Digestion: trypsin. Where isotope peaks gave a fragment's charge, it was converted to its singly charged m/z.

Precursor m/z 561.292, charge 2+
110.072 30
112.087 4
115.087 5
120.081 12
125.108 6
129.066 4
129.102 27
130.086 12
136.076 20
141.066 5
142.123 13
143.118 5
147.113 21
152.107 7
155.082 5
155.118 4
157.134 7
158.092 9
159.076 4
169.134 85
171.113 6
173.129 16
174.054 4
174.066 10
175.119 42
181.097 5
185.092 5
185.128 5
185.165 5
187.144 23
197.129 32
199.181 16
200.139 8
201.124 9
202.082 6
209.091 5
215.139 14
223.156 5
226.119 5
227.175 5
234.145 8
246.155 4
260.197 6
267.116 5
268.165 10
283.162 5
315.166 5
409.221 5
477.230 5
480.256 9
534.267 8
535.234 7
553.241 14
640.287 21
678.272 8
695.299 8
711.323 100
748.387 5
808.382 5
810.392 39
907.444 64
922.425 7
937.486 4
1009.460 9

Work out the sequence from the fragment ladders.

Taking the precursor at m/z 561.292 with its charge of 2+, we get a neutral mass of 1120.569 Da.

Reading from the C-terminal end, the y series starts at water plus a proton (19.018):
y1 175.119: +156.101 = R
y2 246.155: +71.036 = A
y3 409.221: +163.066 = Y
y4 480.256: +71.035 = A
y5 640.287: +160.031 = C(+57.02)
y6 711.323: +71.036 = A
y7 810.392: +99.069 = V
y8 907.444: +97.052 = P
Delta mass, final y ion to intact peptide (MH+): 214.13 = a gap, perhaps L/I + T

The steps fix <gap 214.13>PVAC[+57.0215]AYAR, where a mass stands for residues that they leave open.

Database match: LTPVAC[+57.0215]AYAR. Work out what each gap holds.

LT accounts for the 214.13 gap (calc. 214.132).
Total: 1120.570 Da calculated, 1120.569 Da from the precursor.

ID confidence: 99%
Peak labels: 112.087 R-NH3 immonium | 136.076 Y immonium | 143.118 VA-CO internal | 158.092 y1-NH3 | 171.113 VA internal | 175.119 y1 | 187.144 a2 | 197.129 b2-H2O | 215.139 b2 | 246.155 y2 | 268.165 PVA internal | 409.221 y3 | 480.256 y4 | 640.287 y5 | 711.323 y6 | 810.392 y7 | 907.444 y8